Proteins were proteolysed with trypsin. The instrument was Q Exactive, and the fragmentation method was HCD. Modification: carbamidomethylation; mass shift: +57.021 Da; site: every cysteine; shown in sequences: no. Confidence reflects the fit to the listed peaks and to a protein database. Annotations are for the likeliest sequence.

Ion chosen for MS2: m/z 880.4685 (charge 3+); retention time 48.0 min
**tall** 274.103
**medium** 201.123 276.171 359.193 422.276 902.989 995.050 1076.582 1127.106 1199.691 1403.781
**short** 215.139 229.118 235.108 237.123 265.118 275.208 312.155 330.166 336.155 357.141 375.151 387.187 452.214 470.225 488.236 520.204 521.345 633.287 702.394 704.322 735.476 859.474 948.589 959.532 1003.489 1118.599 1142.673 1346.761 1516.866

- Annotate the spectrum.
  275.208 [y2 +KK]; 422.276 [y3 +F]; 521.345 [y4 +V]; 735.476 [y6 +TI]; 948.589 [y8 +NV]; 1142.673 [y10 +GH]; 1199.691 [y11 +G]; 1346.761 [y12 +F]; 1403.781 [y13 +G]; 702.394 [y13++]; 1516.866 [y14 +L]; 859.474 [y16++ +NS]; 902.989 [y17++ +S]; 959.532 [y18++ +L]; 995.050 [y19++ +A]; 1076.582 [y20++ +Y]; 1127.106 [y21++ +T]; 274.103 [b3 +SAD]; 387.187 [b4 +I]; 488.236 [b5 +T]; 1003.489 [b20++]; 1118.599 [y21-NH3++]; 470.225 [b5-H2O]; 633.287 [b6-H2O]; 704.322 [b7-H2O]; 359.193 [a4]; 201.123 [internal LS]; 215.139 [internal IT]; 229.118 [internal DI]; 235.108 [internal YA]; 237.123 [internal TY-CO]; 265.118 [internal TY]; 276.171 [internal FK]; 312.155 [internal DIT-H2O]; 330.166 [internal DIT]; 336.155 [internal TYA]

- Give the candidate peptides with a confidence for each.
    SADITYALSNSLGFGGHNVTIVFKK (confidence 99%)

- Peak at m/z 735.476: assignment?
  The signal at m/z 735.476 is annotated y6: the last 6 residues (TIVFKK), charge 1+.

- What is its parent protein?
  3-oxoacyl-[acyl-carrier-protein] synthase 2 (Cthe_0932, A3DDY7, Acetivibrio thermocellus), residues 385 to 409.

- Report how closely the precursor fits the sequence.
  Taking 880.4658 as the calculated m/z, the error equals +3.1 ppm.